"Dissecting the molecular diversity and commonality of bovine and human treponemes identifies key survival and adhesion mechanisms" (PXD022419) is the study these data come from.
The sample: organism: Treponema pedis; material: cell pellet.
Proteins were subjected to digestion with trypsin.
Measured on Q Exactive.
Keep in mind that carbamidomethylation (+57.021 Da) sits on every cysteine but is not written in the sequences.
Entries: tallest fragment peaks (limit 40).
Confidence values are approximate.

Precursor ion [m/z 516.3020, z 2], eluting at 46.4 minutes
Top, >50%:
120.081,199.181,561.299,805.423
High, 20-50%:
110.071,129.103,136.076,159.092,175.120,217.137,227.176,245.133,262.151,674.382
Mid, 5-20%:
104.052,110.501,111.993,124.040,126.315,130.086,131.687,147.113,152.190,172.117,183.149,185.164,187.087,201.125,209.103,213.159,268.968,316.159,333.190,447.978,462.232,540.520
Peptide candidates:
1) LLMLVESAR	firm
PTMs: none
Chemical formula: C45H82N12O13S
Calculated monoisotopic mass: 1030.5845 Da
Mass error: +4.8 ppm
Intensity explained: 58%
Bonds covered: 6 of 8
Protein match: Citrate lyase subunit beta (citE, S6A8Z0)
Protein positions: 116-124
Neutral mass: 1030.589 Da
Interpreted peaks: 175.120 is y(1); 333.190 is y(3); 462.232 is y(4); 561.299 is y(5); 674.382 is y(6); 805.423 is y(7); 227.176 is b(2); 316.159 is y(3)-NH3; 199.181 is a(2); 185.164 is int LV-CO; 213.159 is int LV; 217.137 is int LM-CO; 245.133 is int LM; 104.052 is immonium M